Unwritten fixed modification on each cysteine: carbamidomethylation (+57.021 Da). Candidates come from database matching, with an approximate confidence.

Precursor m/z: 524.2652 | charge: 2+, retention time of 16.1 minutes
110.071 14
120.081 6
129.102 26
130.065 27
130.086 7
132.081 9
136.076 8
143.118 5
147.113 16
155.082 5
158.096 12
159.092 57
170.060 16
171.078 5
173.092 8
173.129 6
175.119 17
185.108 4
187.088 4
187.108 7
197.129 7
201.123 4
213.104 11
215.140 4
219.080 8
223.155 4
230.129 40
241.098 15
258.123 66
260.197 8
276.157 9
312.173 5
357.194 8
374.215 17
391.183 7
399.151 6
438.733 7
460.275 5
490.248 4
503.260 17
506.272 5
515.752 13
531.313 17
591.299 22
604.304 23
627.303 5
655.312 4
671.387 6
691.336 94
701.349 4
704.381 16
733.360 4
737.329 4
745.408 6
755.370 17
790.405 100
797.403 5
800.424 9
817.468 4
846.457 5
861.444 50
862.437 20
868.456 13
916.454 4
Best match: WAVSTEAAGR - confident
PTMs: none | Calculated monoisotopic mass: 1046.5145 Da | Precursor error: +1.3 ppm | Intensity explained: 53% | Bonds covered: 7 of 9 | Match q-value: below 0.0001
Interpreted peaks: {"790.405": "y(8)", "691.336": "y(7)", "258.123": "b(2)", "159.092": "Imm-W", "861.444": "y(9)", "230.129": "a(2)", "604.304": "y(6)", "175.119": "y(1)", "374.215": "y(4)", "503.260": "y(5)", "515.752": "parent-NH3²⁺", "357.194": "b(3)", "187.108": "internal VS"}
Apparently also in the isolation window: EATDVAAEIK [z=2] - y(1) 147.113, y(2) 260.197, y(4) 460.275, y(5) 531.313, y(7) 745.408, y(8) 846.457

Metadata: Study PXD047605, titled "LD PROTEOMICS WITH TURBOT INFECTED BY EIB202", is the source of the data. Sampled organism(s): Scophthalmus maximus. Sample details: material: liver lipid droplets; time: 48 hours post-injection; treatment: PBS injection (control). The digest was prepared with trypsin. The measurements used Q Exactive HF as the mass spectrometer and HCD for fragmentation.